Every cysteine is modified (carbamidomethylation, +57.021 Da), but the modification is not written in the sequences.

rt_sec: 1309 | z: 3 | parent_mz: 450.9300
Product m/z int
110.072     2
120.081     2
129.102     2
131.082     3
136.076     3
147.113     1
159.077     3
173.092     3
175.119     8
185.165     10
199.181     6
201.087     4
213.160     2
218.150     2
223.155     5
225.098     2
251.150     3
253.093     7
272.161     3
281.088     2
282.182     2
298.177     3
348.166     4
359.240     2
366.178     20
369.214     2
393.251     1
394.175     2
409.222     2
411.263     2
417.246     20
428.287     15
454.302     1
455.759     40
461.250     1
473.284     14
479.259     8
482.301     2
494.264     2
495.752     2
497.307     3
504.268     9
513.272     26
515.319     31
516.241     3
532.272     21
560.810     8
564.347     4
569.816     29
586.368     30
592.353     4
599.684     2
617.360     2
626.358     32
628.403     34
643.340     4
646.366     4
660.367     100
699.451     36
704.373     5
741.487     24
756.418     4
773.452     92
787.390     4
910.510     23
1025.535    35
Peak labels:
y1	175.119
y3	417.246
y4	532.272
y5	660.367
y6	773.452
y7	910.510
y7(2+)	455.759
y8	1025.535
y8(2+)	513.272
y9(2+)	569.816
y10(2+)	626.358
b2	213.160
y5-17	643.340
y6-17	756.418
y8-18(2+)	504.268
y9-18(2+)	560.810
a2	185.165
HI-28 internal	223.155
DH-28 internal	225.098
HI internal	251.150
DH internal	253.093
IDH internal	366.178
LIDH internal	479.259
imm. H	110.072
Peptide: VLIDHIKDLER
Confidence in the match: 99%
Other candidates: n/a
Modifications: none; Intensity explained: 65%; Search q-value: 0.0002; From protein: Clathrin heavy chain (PPAR00522_LOCUS12783, A0A7S0V4E8); Precursor neutral mass: 1349.768 Da; Stretches of unproven order: L9-E10

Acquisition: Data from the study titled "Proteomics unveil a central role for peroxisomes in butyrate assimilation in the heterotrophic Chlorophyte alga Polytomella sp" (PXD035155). The sample originates from Polytomella sp. SAG 198.80. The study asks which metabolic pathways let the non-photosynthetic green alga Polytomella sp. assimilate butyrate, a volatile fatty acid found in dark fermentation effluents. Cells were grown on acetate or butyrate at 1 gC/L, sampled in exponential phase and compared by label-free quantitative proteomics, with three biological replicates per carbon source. Proteolysis: trypsin. MS instrument: Q Exactive HF.